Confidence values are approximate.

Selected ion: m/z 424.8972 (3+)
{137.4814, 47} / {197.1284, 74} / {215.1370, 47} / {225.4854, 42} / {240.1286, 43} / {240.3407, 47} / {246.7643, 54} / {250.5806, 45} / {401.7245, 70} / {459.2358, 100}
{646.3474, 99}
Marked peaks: a2 215.1370; y7^2+ 401.7245; y8^2+ 459.2358; y5 646.3474
Proposed sequence: EILDGVDDLRK
Confidence in the match: fairly confident
PTMs: none
Formula: C54H93N15O20
Precursor mass error: -1.9 ppm
Intensity explained: 47%
Bonds covered: 3 of 10
Organism: Eubacterium maltosivorans
Neutral mass: 1271.670 Da
Residues the ladder does not order: E1-L3, G5-V6, D7-K11

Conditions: The sample is from Eubacterium maltosivorans. Sample conditions: material: cells; medium: basal medium with 2.5 g/L peptone and 2.5 g/L yeast extract; treatment: carnitine; dose: 20 mM; time: late exponential phase. Proteins were proteolysed with trypsin. The peptide ions were fragmented by HCD; the mass spectrometer was Orbitrap Exploris 480.